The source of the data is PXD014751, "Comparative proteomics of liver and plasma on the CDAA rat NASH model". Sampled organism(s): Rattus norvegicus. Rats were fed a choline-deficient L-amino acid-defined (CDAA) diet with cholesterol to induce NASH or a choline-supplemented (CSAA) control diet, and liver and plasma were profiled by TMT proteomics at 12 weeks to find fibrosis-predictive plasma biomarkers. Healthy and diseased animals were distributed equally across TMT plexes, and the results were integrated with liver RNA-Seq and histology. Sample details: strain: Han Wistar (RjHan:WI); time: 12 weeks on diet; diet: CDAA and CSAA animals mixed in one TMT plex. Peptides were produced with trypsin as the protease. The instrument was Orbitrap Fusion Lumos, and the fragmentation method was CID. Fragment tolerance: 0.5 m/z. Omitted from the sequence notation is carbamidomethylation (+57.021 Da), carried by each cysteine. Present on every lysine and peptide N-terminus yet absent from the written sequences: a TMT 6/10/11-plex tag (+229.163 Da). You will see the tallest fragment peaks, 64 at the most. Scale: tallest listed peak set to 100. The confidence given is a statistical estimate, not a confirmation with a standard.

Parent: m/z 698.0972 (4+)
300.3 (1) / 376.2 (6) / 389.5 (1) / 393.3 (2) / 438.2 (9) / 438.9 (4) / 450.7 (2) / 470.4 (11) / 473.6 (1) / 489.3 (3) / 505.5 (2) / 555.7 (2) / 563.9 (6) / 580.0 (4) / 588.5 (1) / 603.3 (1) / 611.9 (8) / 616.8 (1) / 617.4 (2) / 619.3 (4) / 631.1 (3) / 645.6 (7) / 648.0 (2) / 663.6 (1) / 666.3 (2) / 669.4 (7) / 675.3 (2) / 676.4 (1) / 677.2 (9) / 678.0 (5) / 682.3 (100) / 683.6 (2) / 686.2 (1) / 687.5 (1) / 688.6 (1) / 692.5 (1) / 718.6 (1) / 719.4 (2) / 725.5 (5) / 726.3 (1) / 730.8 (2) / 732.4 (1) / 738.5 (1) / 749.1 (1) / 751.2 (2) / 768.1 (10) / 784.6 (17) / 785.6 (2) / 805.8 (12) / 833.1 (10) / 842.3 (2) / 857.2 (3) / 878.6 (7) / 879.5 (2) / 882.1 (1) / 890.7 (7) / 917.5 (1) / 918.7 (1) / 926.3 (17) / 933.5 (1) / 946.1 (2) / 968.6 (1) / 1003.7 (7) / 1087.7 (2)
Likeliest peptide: RYAM[Oxidation]GDAPDYDRSQWLNEK
Reliability: 99%
PTMs: oxidation on M4; Chemical formula: C116[13C]8H187N31[15N]2O38S; Error: -1.7 ppm; Explained intensity: 28%; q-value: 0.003
Fragment matches: {"376.2": "y1", "505.5": "y2", "619.3": "y3", "645.6": "y8^2", "784.6": "y10^2", "890.7": "y12^2", "926.3": "y13^2", "470.4": "b6^2", "751.2": "b11^2", "805.8": "b18^3", "833.1": "y11-H2O^2"}